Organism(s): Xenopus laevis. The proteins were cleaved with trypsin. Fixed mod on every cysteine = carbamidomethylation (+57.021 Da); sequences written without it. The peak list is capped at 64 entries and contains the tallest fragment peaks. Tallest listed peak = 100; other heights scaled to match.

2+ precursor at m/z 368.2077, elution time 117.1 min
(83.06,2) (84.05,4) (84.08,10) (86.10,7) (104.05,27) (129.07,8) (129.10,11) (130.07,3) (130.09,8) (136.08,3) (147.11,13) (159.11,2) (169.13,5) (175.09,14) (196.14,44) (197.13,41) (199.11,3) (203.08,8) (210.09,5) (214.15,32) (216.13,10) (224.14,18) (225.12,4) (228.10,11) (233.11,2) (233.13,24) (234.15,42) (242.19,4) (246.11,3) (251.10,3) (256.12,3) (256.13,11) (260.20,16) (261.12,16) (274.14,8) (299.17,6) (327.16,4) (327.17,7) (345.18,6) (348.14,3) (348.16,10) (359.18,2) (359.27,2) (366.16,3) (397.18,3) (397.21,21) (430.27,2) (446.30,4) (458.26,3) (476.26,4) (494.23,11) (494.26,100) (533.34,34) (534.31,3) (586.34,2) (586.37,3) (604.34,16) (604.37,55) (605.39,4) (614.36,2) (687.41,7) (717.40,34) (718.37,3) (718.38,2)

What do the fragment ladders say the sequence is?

With m/z 368.2077 and charge 2+, the precursor has a neutral mass of 734.401 Da.

For the y series, read from the C-terminus and start from water plus a proton (19.018):
y1 147.11: +128.09 = K
y2 260.20: +113.09 = L/I
y3 359.27: +99.07 = V
y4 446.30: +87.03 = S
y5 533.34: +87.04 = S
y6 604.37: +71.03 = A
The gap from the last y ion to the whole peptide (MH+) is 131.04, which corresponds to M

MASSVLK matches; calculated mass 734.400 Da. Note that the steps do not separate L from I.

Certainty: high
Matched peaks: immonium K-NH3 (84.08) | immonium L/I (86.10) | immonium M (104.05) | y1-H2O (129.10) | y1-NH3 (130.09) | y1 (147.11) | a2 (175.09) | b2 (203.08) | ASS-H2O internal (228.10) | y2-H2O (242.19) | ASS internal (246.11) | SSV-H2O internal (256.13) | y2 (260.20) | SSV internal (274.14) | ASSV internal (345.18) | y3 (359.27) | y4 (446.30) | y5 (533.34) | y6-H2O (586.37) | y6 (604.37) | y6 iso1 (605.39)